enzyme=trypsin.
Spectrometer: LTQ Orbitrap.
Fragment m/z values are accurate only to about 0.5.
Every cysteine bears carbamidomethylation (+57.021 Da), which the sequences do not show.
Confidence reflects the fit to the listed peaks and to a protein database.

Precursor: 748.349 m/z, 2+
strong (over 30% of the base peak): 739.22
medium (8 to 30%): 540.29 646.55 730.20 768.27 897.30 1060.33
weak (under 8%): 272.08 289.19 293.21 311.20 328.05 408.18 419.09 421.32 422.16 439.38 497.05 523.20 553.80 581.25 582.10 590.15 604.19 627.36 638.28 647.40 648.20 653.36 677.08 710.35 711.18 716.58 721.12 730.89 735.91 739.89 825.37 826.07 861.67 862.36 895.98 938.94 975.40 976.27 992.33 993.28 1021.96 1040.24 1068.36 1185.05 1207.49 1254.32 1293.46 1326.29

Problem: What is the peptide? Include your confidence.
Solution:
- QCFYEDITQGTK[+6.0201] 99%

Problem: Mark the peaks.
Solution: y3 at 311.20; y4 at 439.38; y5 at 540.29; y6 at 653.36; y7 at 768.27; y8 at 897.30; y9 at 1060.33; y10 at 1207.49; b3-NH3 at 419.09; b4-NH3 at 582.10; b5-NH3 at 711.18; b6-H2O at 825.37; b6-NH3 at 826.07; b8-NH3 at 1040.24; b11-NH3 at 1326.29; precursor-H2O++ at 739.22